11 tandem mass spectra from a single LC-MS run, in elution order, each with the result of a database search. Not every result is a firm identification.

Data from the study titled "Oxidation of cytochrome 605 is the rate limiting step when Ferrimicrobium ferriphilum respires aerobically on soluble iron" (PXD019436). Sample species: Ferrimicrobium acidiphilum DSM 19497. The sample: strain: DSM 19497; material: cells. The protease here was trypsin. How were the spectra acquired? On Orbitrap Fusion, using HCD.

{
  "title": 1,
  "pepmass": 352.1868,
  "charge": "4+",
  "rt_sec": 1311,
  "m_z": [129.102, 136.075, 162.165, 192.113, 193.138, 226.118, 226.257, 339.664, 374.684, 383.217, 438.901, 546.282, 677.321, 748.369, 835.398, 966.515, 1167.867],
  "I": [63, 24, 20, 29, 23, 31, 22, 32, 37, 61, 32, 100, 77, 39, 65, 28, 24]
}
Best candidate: LDKLTSAMYHAR (90%)
Modifications: none
Bond coverage: 5 of 11
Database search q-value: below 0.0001
Protein match: Heavy metal-binding domain-containing protein (FEAC_28580, A0A0D8FQK1)
Ion assignments: 136.075 imm Y, 192.113 y3^2, 374.684 y6^2, 383.217 y3, 546.282 y4, 677.321 y5, 748.369 y6, 835.398 y7

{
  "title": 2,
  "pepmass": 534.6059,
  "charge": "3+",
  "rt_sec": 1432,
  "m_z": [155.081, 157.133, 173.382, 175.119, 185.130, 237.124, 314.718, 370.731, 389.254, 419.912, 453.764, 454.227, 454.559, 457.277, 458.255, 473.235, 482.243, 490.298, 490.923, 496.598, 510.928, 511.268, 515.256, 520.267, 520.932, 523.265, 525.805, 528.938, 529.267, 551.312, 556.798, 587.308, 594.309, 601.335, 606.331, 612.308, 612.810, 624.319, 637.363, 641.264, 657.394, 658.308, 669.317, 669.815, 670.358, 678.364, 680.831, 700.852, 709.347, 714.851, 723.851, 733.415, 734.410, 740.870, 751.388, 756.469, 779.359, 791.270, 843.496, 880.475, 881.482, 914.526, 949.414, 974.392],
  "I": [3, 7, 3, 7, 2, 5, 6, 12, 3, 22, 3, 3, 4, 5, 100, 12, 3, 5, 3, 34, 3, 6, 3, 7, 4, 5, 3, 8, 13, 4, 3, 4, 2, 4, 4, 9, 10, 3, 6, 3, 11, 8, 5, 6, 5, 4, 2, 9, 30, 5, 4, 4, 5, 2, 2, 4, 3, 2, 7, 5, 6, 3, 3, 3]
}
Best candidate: AIGHSDDYDLALRR (99%)
Modifications: none
Bond coverage: 7 of 13
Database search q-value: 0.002
Protein match: Transaldolase (tal, A0A0D8FYC5)
Ion assignments: 157.133 a2, 175.119 y1, 185.130 b2, 314.718 y5^2, 453.764 y7^2, 454.227 y11^3, 454.559 y11^3 isotope, 473.235 y12^3, 510.928 y13^3, 528.938 prec-NH3^3, 612.308 y10^2, 612.810 y10^2 isotope, 680.831 y11^2, 709.347 y12^2, 974.392 b9

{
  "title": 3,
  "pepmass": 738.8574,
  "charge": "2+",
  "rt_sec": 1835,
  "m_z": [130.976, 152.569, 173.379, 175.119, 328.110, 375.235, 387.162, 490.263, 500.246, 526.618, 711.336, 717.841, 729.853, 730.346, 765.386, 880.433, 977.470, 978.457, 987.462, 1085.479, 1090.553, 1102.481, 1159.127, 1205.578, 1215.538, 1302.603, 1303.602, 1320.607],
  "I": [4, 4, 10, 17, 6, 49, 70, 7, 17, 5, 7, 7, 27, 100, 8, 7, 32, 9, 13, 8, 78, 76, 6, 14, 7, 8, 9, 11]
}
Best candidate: RDDLPNFQ[Deamidated]DISR (80%); else RDDLPN[Deamidated]FQDISR (15%)
Protein match: Aspartyl/asparaginyl beta-hydroxylase (FEAC_21390, A0A0D8FS92)
Ion assignments for the first candidate: 175.119 y1, 375.235 y3, 387.162 b3, 490.263 y4, 500.246 b4, 711.336 b6, 729.853 prec-H2O^2, 730.346 prec-NH3^2, 977.470 y8, 987.462 b8, 1090.553 y9, 1102.481 b9, 1205.578 y10, 1302.603 b11, 1303.602 b11 isotope, 1320.607 y11

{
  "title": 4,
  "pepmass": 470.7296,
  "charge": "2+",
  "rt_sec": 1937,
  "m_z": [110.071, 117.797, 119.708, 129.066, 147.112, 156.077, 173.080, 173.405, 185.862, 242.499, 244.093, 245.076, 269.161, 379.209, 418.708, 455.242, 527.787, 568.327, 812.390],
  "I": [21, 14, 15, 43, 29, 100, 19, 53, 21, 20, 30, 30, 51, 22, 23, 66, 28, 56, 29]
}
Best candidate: AGDELWLH (99%)
Modifications: none
Bond coverage: 6 of 7
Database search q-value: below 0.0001
Protein match: Bifunctional aldehyde dehydrogenase/enoyl-CoA hydratase (FEAC_01770, A0A0D8FY84)
Ion assignments: 110.071 imm H, 129.066 b2, 156.077 y1, 244.093 b3, 245.076 internal-DE, 269.161 y2, 455.242 y3, 568.327 y4, 812.390 y6

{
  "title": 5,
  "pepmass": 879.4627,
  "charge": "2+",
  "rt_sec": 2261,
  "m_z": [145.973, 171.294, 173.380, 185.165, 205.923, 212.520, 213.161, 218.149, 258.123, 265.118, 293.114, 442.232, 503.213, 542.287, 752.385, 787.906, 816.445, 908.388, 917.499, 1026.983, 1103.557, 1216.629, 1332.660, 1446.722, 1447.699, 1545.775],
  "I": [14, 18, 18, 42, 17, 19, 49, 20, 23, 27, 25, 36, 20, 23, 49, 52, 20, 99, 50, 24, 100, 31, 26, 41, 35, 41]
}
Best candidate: IVVDDLGETGLEDAIAK (90%)
Modifications: none
Bond coverage: 7 of 16
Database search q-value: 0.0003
Protein match: 30S ribosomal protein S1 (rpsA, A0A0D8FSJ1)
Ion assignments: 185.165 a2, 213.161 b2, 218.149 y2, 542.287 b5, 816.445 y8, 917.499 y9, 1103.557 y11, 1216.629 y12, 1446.722 y14, 1545.775 y15

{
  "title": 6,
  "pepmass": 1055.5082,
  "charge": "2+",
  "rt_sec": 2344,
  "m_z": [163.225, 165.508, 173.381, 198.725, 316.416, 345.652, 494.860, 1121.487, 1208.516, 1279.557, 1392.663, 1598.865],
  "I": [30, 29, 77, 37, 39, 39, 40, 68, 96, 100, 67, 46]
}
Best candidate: EQYLAILASSPDW[Dioxidation]DGSVAR (35%)
Ion assignments: 1121.487 y10, 1208.516 y11, 1279.557 y12, 1392.663 y13

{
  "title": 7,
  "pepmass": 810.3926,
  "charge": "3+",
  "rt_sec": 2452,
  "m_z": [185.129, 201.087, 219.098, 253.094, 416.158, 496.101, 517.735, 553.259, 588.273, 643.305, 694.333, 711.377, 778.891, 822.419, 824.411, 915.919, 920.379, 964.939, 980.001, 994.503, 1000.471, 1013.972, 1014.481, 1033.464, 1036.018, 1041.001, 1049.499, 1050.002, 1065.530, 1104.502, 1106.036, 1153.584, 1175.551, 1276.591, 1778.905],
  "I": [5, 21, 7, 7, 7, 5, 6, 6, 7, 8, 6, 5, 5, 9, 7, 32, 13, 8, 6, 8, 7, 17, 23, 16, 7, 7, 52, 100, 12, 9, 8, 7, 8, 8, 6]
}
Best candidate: DHYFDELLAATPDRADPVAIEA (99%)
Modifications: none
Bond coverage: 11 of 21
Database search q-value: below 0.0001
Protein match: acetate--CoA ligase (acsA1, A0A0D8FU52)
Ion assignments: 185.129 internal-LA, 201.087 y2-H2O, 219.098 y2, 253.094 b2, 416.158 b3, 588.273 b10^2, 915.919 b16^2, 920.379 b7, 1013.972 b18^2, 1014.481 b18^2 isotope, 1033.464 b8, 1049.499 b19^2, 1050.002 b19^2 isotope, 1104.502 b9, 1106.036 b20^2, 1153.584 y11, 1276.591 b11

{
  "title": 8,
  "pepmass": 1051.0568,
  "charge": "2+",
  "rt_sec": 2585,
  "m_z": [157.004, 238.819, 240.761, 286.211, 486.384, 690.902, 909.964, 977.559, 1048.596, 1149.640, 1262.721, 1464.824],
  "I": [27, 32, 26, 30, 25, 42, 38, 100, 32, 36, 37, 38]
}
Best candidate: FVSDFGSVLTAPAVAVGQAHK (60%)
Ion assignments: 977.559 y10, 1048.596 y11, 1149.640 y12, 1262.721 y13

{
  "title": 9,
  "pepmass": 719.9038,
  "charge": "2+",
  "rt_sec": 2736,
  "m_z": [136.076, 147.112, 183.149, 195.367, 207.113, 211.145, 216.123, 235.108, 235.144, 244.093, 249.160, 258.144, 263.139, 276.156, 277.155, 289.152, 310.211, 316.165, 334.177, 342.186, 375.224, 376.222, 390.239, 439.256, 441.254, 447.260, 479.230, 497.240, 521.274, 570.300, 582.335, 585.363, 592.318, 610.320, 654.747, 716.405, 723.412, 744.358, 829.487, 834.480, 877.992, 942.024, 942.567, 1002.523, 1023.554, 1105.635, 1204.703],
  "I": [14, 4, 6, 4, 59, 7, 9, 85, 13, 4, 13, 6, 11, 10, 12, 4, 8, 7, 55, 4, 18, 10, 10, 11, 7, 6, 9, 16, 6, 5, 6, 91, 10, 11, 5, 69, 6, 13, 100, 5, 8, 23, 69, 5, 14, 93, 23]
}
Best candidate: SFVYLLMPIVQ[Deamidated]K (99%)
Modifications: deamidation on Q11
Bond coverage: 9 of 11
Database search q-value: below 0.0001
Protein match: DNA polymerase III subunit beta (dnaN, A0A0D8FT37)
Ion assignments: 136.076 imm Y, 147.112 y1, 183.149 internal-PI-CO, 207.113 a2, 211.145 internal-PI, 235.108 b2, 235.144 internal-VY-CO, 249.160 internal-YL-CO, 258.144 y2-H2O, 263.139 internal-VY, 276.156 y2, 277.155 internal-YL, 310.211 internal-PIV, 316.165 b3-H2O, 334.177 b3, 342.186 internal-LMP, 375.224 y3, 376.222 internal-VYL, 390.239 internal-YLL, 439.256 internal-PIVQ[Deamidated], 441.254 internal-MPIV, 479.230 b4-H2O, 497.240 b4, 585.363 y5, 592.318 b5-H2O, 610.320 b5, 716.405 y6, 723.412 b6, 829.487 y7, 942.567 y8, 1105.635 y9, 1204.703 y10

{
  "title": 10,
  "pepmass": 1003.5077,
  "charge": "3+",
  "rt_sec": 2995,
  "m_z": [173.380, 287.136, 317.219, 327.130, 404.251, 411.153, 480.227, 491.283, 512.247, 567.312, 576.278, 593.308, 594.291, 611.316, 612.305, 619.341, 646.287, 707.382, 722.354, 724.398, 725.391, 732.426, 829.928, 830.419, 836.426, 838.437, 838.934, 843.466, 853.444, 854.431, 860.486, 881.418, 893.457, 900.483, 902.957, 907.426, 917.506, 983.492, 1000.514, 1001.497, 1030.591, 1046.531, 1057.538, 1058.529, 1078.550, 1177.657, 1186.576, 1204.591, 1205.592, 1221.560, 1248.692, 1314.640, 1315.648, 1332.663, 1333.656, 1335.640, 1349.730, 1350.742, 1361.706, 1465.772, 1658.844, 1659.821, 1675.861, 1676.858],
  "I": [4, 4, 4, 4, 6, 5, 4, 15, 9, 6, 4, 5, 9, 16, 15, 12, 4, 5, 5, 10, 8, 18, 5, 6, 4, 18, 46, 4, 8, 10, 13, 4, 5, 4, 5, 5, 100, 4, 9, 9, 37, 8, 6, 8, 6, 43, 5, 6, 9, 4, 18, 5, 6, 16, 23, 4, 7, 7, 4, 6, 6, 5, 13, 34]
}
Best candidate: ATNPGAVLEFGFQPN[Deamidated]DTAFLGQLQSSGIK (75%)
Ion assignments: 287.136 b3, 317.219 y3, 404.251 y4, 480.227 internal-FGFQ, 491.283 y5, 512.247 b6, 567.312 internal-PGAVLE, 593.308 b7-H2O, 594.291 b7-NH3, 611.316 b7, 619.341 y6, 707.382 b8-NH3, 724.398 b8, 732.426 y7, 829.928 y16-H2O^2, 830.419 y16-NH3^2, 836.426 b9-NH3, 838.934 y16^2, 843.466 y8-NH3, 853.444 b9, 860.486 y8, 900.483 y9-NH3, 902.957 y17^2, 917.506 y9, 983.492 b10-NH3, 1000.514 b10, 1030.591 y10, 1057.538 b11, 1078.550 y20^2, 1177.657 y11, 1204.591 b12, 1205.592 b12 isotope, 1248.692 y12, 1314.640 b13-H2O, 1315.648 b13-NH3, 1332.663 b13, 1333.656 b13 isotope, 1349.730 y13, 1350.742 y13 isotope, 1361.706 y26^2, 1658.844 y16-H2O, 1659.821 y16-NH3, 1676.858 y16

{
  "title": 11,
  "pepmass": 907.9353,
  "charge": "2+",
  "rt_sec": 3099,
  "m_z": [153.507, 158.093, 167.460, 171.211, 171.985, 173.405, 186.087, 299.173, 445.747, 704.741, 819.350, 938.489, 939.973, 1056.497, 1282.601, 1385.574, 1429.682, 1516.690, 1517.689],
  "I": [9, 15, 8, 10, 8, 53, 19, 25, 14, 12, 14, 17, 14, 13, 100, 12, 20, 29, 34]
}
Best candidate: NALSFPENFLSMMWK (90%)
Modifications: none
Bond coverage: 5 of 14
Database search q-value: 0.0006
Protein match: Citrate synthase (aarA, A0A0D8FWD8)
Ion assignments: 158.093 a2, 186.087 b2, 299.173 b3, 1056.497 y8, 1282.601 y10, 1429.682 y11, 1516.690 y12, 1517.689 y12 isotope